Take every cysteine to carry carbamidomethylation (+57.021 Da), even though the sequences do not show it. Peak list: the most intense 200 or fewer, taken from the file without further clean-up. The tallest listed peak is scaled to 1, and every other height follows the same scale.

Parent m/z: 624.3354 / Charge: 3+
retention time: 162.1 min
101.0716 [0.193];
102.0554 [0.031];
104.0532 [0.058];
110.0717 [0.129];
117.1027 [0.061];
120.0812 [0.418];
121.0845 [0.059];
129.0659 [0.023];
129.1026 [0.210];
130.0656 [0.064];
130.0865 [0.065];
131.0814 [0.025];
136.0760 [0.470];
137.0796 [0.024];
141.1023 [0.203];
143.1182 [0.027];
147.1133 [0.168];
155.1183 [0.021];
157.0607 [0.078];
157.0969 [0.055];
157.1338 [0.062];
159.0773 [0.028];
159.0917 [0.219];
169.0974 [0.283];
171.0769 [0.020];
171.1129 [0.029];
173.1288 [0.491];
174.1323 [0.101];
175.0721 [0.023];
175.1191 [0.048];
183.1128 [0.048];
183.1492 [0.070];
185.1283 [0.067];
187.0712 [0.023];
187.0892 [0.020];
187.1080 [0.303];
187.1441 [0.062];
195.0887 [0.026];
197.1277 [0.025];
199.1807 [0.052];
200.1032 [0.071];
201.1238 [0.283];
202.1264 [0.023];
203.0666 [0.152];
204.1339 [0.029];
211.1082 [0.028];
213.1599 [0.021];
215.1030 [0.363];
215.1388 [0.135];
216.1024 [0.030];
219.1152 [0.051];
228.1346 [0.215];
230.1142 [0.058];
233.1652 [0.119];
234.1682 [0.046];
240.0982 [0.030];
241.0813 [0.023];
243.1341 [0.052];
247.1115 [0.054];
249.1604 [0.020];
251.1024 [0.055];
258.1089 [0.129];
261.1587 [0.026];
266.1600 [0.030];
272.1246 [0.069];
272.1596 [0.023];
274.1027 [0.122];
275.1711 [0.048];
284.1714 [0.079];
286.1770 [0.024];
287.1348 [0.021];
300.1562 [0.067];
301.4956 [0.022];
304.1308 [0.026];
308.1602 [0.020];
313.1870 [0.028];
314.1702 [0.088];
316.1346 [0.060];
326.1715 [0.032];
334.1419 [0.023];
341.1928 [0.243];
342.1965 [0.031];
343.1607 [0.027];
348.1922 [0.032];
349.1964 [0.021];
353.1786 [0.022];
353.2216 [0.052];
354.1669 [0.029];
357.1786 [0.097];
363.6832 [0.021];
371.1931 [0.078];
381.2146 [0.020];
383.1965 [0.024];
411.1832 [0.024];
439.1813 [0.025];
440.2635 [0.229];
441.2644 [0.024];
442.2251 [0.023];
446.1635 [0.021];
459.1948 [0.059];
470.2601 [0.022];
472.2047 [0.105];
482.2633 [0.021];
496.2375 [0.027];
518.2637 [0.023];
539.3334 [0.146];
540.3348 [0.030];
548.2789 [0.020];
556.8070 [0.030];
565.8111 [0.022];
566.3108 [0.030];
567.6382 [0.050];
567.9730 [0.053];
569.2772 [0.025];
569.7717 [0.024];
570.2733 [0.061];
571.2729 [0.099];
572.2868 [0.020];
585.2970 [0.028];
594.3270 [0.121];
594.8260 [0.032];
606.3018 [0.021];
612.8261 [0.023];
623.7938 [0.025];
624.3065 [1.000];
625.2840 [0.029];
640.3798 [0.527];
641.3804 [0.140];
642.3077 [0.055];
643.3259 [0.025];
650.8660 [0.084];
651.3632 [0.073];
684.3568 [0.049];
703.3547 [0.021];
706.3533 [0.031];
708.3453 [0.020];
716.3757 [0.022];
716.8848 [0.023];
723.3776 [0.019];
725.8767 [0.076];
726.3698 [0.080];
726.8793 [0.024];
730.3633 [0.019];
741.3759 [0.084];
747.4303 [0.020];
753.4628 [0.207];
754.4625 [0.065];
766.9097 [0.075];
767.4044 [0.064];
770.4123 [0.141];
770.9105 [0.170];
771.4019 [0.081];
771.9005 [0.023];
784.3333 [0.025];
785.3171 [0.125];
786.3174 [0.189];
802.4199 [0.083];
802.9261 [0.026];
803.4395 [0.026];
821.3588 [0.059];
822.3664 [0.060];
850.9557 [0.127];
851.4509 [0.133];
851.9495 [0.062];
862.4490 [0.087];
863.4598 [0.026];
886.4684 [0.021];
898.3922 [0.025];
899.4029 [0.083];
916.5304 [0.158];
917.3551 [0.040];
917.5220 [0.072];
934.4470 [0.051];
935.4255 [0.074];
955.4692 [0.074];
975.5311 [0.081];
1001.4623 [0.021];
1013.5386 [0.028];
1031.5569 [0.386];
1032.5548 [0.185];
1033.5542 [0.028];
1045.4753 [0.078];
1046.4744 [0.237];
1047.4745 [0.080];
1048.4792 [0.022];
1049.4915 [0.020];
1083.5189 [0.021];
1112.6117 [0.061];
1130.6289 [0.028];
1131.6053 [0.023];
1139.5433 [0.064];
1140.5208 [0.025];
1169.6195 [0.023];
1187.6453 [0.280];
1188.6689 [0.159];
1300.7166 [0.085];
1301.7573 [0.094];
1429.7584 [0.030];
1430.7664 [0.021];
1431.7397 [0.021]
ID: VDVQELGVDYLTVVGHK (almost certain)
PTMs: none
Chemical formula: C84H135N21O27
Calculated monoisotopic mass: 1869.9836 Da
Mass error: +0.4 ppm
Measured neutral mass: 1869.984 Da
Order taken from the database: none
Fragment ions:
101.0716	immonium Q
102.0554	immonium E
110.0717	immonium H
129.1026	y1-H2O
130.0865	y1-NH3
136.0760	immonium Y
137.0796	immonium Y M+1
147.1133	y1
187.1080	a2
215.1030	b2
266.1600	y2-H2O
272.1246	int GVD
284.1714	y2
286.1770	a3
300.1562	int ELG
314.1702	b3
341.1928	y3
342.1965	y3 M+1
343.1607	int DVQ
357.1786	int VQE
371.1931	int QEL
440.2635	y4
441.2644	y4 M+1
442.2251	b4
470.2601	int VQEL
472.2047	int DVQE
539.3334	y5
540.3348	y5 M+1
556.8070	y10-H2O²⁺
565.8111	y10²⁺
566.3108	y10²⁺ M+1
571.2729	b5
594.3270	y11²⁺
594.8260	y11²⁺ M+1
640.3798	y6
641.3804	y6 M+1
650.8660	y12²⁺
651.3632	y12²⁺ M+1
684.3568	b6
723.3776	b7-H2O
741.3759	b7
753.4628	y7
754.4625	y7 M+1
770.4123	y14-H2O²⁺
770.9105	y14-NH3²⁺
886.4684	y16²⁺
916.5304	y8
955.4692	b9
1013.5386	y9-H2O
1031.5569	y9
1032.5548	y9 M+1
1033.5542	y9 M+2
1112.6117	y10-H2O
1130.6289	y10
1169.6195	y11-H2O
1187.6453	y11
1300.7166	y12
1429.7584	y13
1430.7664	y13 M+1
1431.7397	b13

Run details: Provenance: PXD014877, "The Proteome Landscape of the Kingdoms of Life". Experimental condition: organism: Gallus gallus; fraction: high-pH fraction 7. The digest was prepared with trypsin. Instrument used: Q Exactive. Fragmentation used: HCD.